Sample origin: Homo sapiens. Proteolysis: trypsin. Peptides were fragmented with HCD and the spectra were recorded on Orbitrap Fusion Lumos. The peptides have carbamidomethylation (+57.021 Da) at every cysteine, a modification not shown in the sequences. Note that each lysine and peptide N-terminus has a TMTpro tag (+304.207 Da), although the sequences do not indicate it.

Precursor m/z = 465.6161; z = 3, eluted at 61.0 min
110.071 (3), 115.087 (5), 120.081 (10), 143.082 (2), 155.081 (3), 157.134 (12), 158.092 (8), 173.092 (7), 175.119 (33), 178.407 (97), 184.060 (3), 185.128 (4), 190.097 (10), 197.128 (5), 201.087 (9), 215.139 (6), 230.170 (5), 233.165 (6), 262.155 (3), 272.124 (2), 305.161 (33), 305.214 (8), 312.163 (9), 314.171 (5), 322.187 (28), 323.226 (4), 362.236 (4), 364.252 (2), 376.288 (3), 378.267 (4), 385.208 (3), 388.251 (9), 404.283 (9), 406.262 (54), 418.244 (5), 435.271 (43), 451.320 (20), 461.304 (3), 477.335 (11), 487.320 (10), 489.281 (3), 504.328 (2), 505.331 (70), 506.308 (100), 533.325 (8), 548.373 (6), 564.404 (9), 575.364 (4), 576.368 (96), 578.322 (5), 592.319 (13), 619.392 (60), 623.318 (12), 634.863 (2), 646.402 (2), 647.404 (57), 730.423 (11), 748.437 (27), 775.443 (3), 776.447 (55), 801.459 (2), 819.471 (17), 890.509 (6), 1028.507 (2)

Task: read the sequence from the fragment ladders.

The precursor, m/z 465.6161 with charge state 3+, has neutral mass 1393.826 Da.

y ions: C-terminus first, starting mass water plus a proton (19.018):
y1 175.119: +156.101 = R
y2 322.187: +147.068 = F
y3 435.271: +113.084 = L/I
y4 506.308: +71.037 = A
y5 619.392: +113.084 = L/I
y6 748.437: +129.045 = E
y7 819.471: +71.034 = A
y8 890.509: +71.038 = A
The last y ion falls 504.32 short of MH+, which corresponds to a gap that could be L/I + S, or T + V, after taking off the terminal +304.21

b ions read from the N-terminal end; the starting point is a proton (1.007):
b1 406.262: +405.255 = T with the terminal +304.21
b2 505.331: +99.069 = V
b3 576.368: +71.037 = A
b4 647.404: +71.036 = A
b5 776.447: +129.043 = E

Matched peptide: TVAAELAIFR. Calculated mass: 1393.825 Da. Note that the steps do not separate L from I.

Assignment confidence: near certain
Interpreted peaks: y1 at 175.119, y2 at 322.187, y3 at 435.271, y4 at 506.308, y5 at 619.392, y6 at 748.437, y7 at 819.471, y8 at 890.509, b1 at 406.262, b2 at 505.331, b3 at 576.368, b4 at 647.404, b5 at 776.447, y1-NH3 at 158.092, y2-NH3 at 305.161, y3-NH3 at 418.244, y4-NH3 at 489.281, y6-H2O at 730.423, y7-H2O at 801.459, b2-H2O at 487.320, a1 at 378.267, a2 at 477.335, a3 at 548.373, int(AA-CO) at 115.087, int(AA) at 143.082, int(LA-CO) at 157.134, int(AE-CO) at 173.092, int(LA) at 185.128, int(AE) at 201.087, int(AAE) at 272.124, int(AEL) at 314.171, int(AAEL) at 385.208, imm F at 120.081, tag ion at 305.214